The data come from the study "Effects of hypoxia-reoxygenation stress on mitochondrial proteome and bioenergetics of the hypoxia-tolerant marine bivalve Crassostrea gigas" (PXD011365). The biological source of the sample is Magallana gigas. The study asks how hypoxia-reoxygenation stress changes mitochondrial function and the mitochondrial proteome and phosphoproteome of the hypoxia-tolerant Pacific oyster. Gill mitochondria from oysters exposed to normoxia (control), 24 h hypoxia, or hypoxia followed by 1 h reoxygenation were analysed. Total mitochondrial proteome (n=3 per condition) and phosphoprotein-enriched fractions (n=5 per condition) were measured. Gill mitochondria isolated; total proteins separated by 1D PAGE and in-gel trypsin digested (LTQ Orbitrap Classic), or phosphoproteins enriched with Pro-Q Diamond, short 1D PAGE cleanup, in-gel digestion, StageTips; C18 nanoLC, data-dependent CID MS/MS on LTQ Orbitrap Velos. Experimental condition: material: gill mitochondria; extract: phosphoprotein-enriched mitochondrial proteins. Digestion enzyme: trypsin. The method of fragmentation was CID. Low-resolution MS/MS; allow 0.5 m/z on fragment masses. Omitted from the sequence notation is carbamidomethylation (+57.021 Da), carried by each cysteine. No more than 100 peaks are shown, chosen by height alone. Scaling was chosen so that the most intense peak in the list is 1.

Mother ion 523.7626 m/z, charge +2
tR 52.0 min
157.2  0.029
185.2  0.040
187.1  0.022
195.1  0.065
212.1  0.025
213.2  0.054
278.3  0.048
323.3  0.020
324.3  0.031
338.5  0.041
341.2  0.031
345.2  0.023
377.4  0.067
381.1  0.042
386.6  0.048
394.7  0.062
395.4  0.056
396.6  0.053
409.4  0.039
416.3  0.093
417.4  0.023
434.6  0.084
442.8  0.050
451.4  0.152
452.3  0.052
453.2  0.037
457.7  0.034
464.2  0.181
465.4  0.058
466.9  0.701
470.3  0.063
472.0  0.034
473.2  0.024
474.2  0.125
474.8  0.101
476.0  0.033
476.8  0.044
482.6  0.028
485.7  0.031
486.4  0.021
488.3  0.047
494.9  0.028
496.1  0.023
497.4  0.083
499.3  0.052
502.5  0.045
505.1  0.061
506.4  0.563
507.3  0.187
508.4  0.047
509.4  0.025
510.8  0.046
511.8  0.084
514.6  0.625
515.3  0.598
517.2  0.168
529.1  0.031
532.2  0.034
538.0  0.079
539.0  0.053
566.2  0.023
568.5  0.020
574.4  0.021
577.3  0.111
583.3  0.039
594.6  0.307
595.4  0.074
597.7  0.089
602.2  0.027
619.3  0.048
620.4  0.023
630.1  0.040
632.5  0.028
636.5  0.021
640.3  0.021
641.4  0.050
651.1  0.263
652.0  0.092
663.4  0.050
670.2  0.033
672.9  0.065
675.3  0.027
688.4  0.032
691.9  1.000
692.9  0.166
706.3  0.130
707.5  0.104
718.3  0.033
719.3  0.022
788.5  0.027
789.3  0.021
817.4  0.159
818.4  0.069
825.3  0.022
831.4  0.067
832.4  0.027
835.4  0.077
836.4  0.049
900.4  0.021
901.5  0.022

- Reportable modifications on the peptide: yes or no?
  No modification to report.

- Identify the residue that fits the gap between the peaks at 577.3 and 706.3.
  A gap of 129.0 fits glutamate (E), residue mass 129.0.

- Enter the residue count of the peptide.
  The peptide is 9 residues long.

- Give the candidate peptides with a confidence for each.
  #1 NPEELSVMK	0.99

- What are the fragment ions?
  b2-NH3+ 195.1, b2+ 212.1, y2+ 278.3, b3+ 341.2, y4+ 464.2, y8++ 466.9, b4+ 470.3, parent-H2O++ 514.6, b5-NH3+ 566.2, y5+ 577.3, b5+ 583.3, b6+ 670.2, y6-H2O+ 688.4, y6+ 706.3, y7-H2O+ 817.4, y7+ 835.4, y7+ 13C 836.4, b8+ 900.4

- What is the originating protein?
  Fermitin family-like protein 2 (CGI_10011808, K1QAR9), residues 131 to 139.